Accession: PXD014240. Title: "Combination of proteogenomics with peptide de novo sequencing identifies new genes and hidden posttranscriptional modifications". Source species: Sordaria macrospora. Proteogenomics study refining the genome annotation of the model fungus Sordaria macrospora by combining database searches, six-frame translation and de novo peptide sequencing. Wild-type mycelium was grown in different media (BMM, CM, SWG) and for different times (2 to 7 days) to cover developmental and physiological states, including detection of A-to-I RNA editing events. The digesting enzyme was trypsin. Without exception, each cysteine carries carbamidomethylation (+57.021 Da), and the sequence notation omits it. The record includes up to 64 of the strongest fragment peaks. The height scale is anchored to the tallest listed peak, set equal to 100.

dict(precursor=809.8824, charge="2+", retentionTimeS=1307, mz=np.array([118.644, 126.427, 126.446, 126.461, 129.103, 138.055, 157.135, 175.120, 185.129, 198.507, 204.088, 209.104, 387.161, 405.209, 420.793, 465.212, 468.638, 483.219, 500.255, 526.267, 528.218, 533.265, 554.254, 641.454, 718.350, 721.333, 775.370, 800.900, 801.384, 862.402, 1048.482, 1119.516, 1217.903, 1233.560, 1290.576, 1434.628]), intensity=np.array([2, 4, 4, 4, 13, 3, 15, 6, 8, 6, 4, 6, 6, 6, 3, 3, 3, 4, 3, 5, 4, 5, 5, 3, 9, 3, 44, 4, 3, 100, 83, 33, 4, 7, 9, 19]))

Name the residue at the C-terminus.
Arginine (R).

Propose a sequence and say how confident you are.
AIGSGNAWSGGQQTER (prob. 0.99)

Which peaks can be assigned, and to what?
175.120: y1 +R, 405.209: y3 +TE, 533.265: y4 +Q, 718.350: y6 +GQ, 775.370: y7 +G, 862.402: y8 +S, 1048.482: y9 +W, 1119.516: y10 +A, 1233.560: y11 +N, 1290.576: y12 +G, 1434.628: y14 +GS, 185.129: b2 +AI, 483.219: b6-NH3, 554.254: b7-NH3, 157.135: a2